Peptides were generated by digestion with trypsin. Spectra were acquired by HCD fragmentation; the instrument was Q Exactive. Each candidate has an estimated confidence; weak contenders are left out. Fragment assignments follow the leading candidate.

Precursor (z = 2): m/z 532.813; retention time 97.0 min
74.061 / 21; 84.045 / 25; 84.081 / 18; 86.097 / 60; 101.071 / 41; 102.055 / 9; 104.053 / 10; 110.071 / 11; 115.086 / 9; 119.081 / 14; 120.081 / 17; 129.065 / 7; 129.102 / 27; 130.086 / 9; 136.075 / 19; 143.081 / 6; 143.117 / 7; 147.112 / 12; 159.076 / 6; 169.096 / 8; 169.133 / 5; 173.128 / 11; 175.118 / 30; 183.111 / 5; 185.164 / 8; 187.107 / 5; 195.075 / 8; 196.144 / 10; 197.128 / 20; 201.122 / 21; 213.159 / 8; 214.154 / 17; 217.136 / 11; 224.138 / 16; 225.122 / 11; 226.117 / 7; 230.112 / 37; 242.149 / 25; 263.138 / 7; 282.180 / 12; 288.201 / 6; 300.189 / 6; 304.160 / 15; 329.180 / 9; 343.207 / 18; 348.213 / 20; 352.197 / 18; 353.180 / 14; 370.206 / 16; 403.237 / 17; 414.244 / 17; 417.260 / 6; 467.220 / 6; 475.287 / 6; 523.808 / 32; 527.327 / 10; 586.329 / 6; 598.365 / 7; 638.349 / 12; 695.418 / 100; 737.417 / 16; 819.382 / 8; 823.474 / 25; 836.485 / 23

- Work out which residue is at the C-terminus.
  The residue is arginine (R).

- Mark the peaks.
    175.118 y1 +R
  343.207 y3 +PA
  414.244 y4 +A
  527.327 y5 +L
  598.365 y6 +A
  695.418 y7 +P
  348.213 y7++
  823.474 y8 +Q
  242.149 b2 +QL
  370.206 b3 +Q
  224.138 b2-H2O
  225.122 b2-NH3
  352.197 b3-H2O
  353.180 b3-NH3
  101.071 a1
  214.154 a2
  523.808 prec-H2O++
  169.096 internal-PA
  226.117 internal-QP
  282.180 internal-PAL
  84.045 imm. Q-NH3
  86.097 imm. L/I

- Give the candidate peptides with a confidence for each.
  QLQPALAPAR (firm)
Likely co-fragmented peptide: TQVVYSQIK (2+), giving y1 147.112, b2 230.112, b3 329.180, y4 475.287, y5 638.349, y6 737.417, y7 836.485